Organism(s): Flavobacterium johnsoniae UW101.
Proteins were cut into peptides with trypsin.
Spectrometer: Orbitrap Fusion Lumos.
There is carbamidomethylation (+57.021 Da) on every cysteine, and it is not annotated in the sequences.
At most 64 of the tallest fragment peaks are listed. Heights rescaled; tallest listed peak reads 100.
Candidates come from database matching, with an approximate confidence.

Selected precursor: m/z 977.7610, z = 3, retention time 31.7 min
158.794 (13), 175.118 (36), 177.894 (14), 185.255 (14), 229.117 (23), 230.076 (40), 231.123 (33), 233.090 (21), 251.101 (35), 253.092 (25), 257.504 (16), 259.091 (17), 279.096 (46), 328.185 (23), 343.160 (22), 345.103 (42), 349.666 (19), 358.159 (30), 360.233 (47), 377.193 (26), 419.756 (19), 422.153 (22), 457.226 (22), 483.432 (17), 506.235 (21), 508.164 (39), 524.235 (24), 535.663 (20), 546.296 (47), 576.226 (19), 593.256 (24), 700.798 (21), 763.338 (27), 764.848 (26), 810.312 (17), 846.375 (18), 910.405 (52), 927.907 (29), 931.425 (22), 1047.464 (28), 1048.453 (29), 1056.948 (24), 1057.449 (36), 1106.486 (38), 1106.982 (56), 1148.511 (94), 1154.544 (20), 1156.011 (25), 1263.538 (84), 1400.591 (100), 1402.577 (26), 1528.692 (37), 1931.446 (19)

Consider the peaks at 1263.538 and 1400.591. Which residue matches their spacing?
The two peaks differ by 137.053; this matches histidine (H), residue mass 137.059.

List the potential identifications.
YDNDLVVEEYYKHDTHFQEEMAR [near certain]

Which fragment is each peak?
175.118 = y1 +R, 377.193 = y3 +MA, 506.235 = y4 +E, 763.338 = y6 +QE, 910.405 = y7 +F, 1047.464 = y8 +H, 524.235 = y8++, 1148.511 = y9 +T, 1263.538 = y10 +D, 1400.591 = y11 +H, 700.798 = y11++, 1528.692 = y12 +K, 764.848 = y12++, 846.375 = y13++ +Y, 927.907 = y14++ +Y, 1056.948 = y16++ +EE, 1106.486 = y17++ +V, 1156.011 = y18++ +V, 279.096 = b2 +YD, 508.164 = b4 +ND, 1048.453 = y16-NH3++, 251.101 = a2, 229.117 = int(DL), 230.076 = int(DN), 253.092 = int(HD), 259.091 = int(EE), 328.185 = int(DLV), 343.160 = int(NDL), 345.103 = int(DND), 358.159 = int(VEE), 422.153 = int(EEY), 457.226 = int(VVEE), 1057.449 = y16++ M+1, 1106.982 = y17++ M+1

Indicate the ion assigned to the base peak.
Peak m/z 1400.591 -> y11: the last 11 residues (HDTHFQEEMAR), charge 1+.

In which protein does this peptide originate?
Cytochrome C oxidase Cbb3 (Fjoh_2540, A5FGU4), residues 33 to 55.